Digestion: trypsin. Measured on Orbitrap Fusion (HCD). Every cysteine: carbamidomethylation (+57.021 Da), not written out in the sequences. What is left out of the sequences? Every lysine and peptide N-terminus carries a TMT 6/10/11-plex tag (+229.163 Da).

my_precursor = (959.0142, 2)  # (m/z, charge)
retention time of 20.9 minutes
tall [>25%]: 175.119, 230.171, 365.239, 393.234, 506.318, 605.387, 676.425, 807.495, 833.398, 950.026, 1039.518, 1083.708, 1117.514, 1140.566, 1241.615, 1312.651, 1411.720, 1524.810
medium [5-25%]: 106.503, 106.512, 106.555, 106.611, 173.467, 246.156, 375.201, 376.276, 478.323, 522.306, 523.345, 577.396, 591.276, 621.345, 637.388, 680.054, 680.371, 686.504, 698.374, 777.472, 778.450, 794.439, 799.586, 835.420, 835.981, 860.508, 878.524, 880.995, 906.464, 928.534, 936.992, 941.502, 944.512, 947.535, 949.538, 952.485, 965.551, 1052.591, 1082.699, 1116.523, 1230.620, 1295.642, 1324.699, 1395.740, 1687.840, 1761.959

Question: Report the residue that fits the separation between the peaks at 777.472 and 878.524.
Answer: Delta = 101.052; match: threonine (T) (residue mass 101.048).

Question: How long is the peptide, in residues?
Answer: Its length is 16 residues.

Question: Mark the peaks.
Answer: y1 (175.119), y2 (246.156), y4 (522.306), y9 (952.485), y10 (1039.518), y11 (1140.566), y12 (1241.615), y13 (1312.651), y14 (1411.720), y15 (1524.810), b1 (393.234), b2 (506.318), b3 (605.387), b4 (676.425), b5 (777.472), b6 (878.524), b7 (965.551), b8 (1052.591), b11 (1324.699), b12 (1395.740), b6-H2O (860.508), b7-H2O (947.535), a1 (365.239), a2 (478.323), a3 (577.396), tag ion (230.171)

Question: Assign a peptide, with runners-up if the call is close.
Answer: YLVATTSSSGQAYIAR
Confidence: good, 90%

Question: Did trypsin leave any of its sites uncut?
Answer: None present.

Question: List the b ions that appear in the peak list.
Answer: b1, b2, b3, b4, b5, b6, b7, b8, b11 and b12.

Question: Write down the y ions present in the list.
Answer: y1, y2, y4, y9, y10, y11, y12, y13, y14 and y15.